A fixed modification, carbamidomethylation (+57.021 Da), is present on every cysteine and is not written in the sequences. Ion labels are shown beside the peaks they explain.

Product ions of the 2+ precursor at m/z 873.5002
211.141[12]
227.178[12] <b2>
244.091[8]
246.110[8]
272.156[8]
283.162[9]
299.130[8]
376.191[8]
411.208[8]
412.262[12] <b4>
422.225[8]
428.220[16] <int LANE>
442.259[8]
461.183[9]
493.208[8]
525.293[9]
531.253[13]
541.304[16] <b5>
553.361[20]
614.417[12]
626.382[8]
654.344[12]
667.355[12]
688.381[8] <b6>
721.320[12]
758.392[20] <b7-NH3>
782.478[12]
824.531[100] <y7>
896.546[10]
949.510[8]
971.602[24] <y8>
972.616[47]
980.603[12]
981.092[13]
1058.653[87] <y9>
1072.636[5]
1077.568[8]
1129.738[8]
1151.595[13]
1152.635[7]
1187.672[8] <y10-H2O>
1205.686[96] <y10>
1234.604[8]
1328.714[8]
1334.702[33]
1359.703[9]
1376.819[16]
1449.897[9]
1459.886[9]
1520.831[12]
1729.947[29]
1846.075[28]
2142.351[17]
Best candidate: LLANEFSFPINIVLR (90%)
PTMs: none | Chemical formula: C83H132N20O21 | Calculated mass: 1744.9876 Da | Precursor mass error: -1.0 ppm | Species: Mus musculus | Neutral mass: 1744.986 Da

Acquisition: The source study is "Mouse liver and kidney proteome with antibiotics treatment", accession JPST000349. The biological source of the sample is Mus musculus. Digestion of the proteins employed trypsin. Analysis was carried out on TripleTOF 5600.